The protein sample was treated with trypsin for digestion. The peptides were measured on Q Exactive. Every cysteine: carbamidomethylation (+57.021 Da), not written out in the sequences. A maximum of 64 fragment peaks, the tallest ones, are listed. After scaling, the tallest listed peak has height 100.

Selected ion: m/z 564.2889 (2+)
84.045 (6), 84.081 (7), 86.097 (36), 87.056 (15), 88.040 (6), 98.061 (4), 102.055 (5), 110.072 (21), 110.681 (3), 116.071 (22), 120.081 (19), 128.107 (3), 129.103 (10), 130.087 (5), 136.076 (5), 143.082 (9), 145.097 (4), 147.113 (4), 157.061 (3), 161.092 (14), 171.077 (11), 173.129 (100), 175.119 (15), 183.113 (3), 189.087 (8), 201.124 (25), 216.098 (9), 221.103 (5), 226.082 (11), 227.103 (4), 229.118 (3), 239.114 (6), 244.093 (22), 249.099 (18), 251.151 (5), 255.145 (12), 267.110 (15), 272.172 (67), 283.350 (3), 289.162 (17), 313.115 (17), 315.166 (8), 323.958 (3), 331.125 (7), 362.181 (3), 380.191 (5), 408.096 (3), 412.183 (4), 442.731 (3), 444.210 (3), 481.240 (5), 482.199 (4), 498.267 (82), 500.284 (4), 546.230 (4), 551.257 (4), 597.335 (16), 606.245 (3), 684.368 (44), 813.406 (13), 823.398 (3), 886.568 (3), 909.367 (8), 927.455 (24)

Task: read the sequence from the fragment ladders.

Precursor record: m/z 564.2889 | charge 2+ | neutral mass 1126.563 Da.

y series, read from the C-terminus, beginning at water plus a proton (19.018):
y1 175.119: +156.101 = R
y2 272.172: +97.053 = P
y4 498.267: +226.095 = a gap consistent with E + P
y5 597.335: +99.068 = V
y6 684.368: +87.033 = S
y7 813.406: +129.038 = E
y8 927.455: +114.049 = N
From the final y ion to the whole peptide (MH+): 200.12 = a gap consistent with L/I + S, or T + V

The b series is read from the N-terminus and starts from a proton (1.007):
b2 201.124: +200.117 = a gap consistent with L/I + S, or T + V
b3 315.166: +114.042 = N
b4 444.210: +129.044 = E

Sequence with mass gaps: <gap 200.117>NESV<gap 226.095>PR.

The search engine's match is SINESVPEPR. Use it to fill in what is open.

200.117 Da is SI, whose residues add up to 200.116.
226.095 Da is PE, whose residues add up to 226.095.
Whole peptide: calculated 1126.562 Da, measured 1126.563.

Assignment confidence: confident
Fragment ions: y1 = 175.119; y2 = 272.172; y4 = 498.267; y5 = 597.335; y6 = 684.368; y7 = 813.406; y8 = 927.455; b2 = 201.124; b3 = 315.166; b4 = 444.210; y2-NH3 = 255.145; y4-NH3 = 481.240; b2-H2O = 183.113; a2 = 173.129; NE-CO internal = 216.098; NE-H2O internal = 226.082; PE internal = 227.103; NE internal = 244.093; NES-H2O internal = 313.115; NES internal = 331.125; Imm-E-H2O = 84.045; Imm-L/I = 86.097; Imm-N = 87.056; Imm-E = 102.055